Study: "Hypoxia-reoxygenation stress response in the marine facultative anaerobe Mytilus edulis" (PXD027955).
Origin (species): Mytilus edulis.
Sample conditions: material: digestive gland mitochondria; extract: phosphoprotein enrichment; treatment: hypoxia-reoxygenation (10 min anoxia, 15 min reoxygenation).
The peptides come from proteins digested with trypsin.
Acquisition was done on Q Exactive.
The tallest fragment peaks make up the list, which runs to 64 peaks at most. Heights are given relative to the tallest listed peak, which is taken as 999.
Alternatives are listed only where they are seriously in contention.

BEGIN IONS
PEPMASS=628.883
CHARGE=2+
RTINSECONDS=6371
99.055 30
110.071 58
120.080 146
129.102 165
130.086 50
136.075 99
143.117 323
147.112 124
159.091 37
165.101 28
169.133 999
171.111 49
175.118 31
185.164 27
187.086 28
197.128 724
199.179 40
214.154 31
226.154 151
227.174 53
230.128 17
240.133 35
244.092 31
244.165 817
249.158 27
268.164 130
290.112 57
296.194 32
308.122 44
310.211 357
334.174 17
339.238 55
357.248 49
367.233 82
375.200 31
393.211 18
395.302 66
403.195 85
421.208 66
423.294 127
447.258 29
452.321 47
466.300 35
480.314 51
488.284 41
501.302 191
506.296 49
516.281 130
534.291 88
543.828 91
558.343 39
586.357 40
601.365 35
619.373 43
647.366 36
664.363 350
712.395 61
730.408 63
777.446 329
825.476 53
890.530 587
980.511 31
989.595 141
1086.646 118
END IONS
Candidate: GLPVLLYGSIPK, 99%
PTMs: none
Elemental formula: C61H101N13O15
Calculated monoisotopic mass: 1255.7540 Da
Bond coverage: 9 of 11
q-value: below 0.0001
Neutral mass: 1255.751 Da
Order taken from the database: G1-L2, G8-S9
Interpreted peaks:
y1-H2O: 129.102
y1-NH3: 130.086
Y immonium: 136.075
a2: 143.117
y1: 147.112
internal PV-CO: 169.133
b2: 171.111
internal PV: 197.128
internal LL-CO: 199.179
y2-H2O: 226.154
internal LL: 227.174
y2: 244.165
b3: 268.164
internal YGS-H2O: 290.112
internal YGS: 308.122
internal LPV: 310.211
internal LYG: 334.174
y3-H2O: 339.238
y3: 357.248
b4: 367.233
internal LYGS: 421.208
internal LPVL: 423.294
internal LLYG: 447.258
a5: 452.321
b5: 480.314
y5: 501.302
y10++: 543.828
internal PVLLY: 586.357
y6: 664.363
y7: 777.446
y8: 890.530
y9: 989.595
y10: 1086.646